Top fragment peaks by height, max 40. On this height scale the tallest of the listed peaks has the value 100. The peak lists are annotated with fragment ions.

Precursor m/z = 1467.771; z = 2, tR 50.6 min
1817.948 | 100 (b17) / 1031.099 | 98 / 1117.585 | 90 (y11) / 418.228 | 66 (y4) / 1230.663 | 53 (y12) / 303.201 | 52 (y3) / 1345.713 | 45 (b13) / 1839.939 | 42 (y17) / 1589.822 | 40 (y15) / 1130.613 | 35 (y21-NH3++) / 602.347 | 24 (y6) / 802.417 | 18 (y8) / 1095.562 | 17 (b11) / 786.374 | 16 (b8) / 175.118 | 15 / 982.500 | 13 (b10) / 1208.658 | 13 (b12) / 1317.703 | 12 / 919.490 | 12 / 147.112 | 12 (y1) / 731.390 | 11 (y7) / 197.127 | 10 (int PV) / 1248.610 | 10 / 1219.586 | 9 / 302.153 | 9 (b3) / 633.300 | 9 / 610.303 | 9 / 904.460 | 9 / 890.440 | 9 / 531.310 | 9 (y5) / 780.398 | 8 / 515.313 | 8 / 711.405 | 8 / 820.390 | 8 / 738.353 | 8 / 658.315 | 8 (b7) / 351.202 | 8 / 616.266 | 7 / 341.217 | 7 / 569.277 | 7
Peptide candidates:
1. GIMLGADQPVILHMLDIPFAAEALN[+0.9840]GVK (0.98)
Elemental formula: C133H216N32O38S2; Calculated mass: 2933.5395 Da; Cleavages seen: 16 of 27; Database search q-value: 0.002; Measured neutral mass: 2933.527 Da; Order not shown by the fragments: G1-M3, L4-D7, P9-V10, M14-D16, P18-A20, G26-V27

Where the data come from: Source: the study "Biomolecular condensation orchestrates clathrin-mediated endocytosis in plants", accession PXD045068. The sample originates from Arabidopsis thaliana. The sample: strain: PSB-D; material: cell suspension culture. The digesting enzyme was trypsin. The data come from Q Exactive.